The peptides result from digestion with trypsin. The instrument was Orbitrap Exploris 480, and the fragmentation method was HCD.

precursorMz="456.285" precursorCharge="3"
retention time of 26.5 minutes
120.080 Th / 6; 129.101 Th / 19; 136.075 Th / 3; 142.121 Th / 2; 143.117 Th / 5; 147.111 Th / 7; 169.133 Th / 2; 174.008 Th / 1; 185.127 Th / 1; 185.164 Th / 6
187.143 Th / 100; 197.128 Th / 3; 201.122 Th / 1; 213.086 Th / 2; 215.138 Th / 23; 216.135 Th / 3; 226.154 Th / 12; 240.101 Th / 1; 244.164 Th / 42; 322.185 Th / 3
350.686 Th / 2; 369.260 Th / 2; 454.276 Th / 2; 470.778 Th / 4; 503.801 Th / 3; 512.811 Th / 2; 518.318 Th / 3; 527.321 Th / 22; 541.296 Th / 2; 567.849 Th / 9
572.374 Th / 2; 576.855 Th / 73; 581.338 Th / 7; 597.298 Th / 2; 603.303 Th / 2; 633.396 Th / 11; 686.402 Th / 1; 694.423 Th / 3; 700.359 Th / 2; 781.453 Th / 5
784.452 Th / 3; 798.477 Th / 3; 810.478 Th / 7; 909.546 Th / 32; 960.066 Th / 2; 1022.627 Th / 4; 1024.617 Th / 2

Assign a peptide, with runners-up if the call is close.
#1 TLVLRPDISKPK (prob. 99%)

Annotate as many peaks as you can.
129.101 is y1-H2O; 147.111 is y1; 187.143 is a2; 197.128 is b2-H2O; 201.122 is int. IS; 213.086 is int. PD; 215.138 is b2; 226.154 is y2-H2O; 244.164 is y2; 369.260 is int. VLR; 470.778 is y8^2+; 518.318 is y9-H2O^2+; 527.321 is y9^2+; 541.296 is int. PDISK; 567.849 is y10-H2O^2+; 572.374 is y5; 576.855 is y10^2+; 633.396 is y11^2+; 784.452 is y7

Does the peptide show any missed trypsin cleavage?
There are none.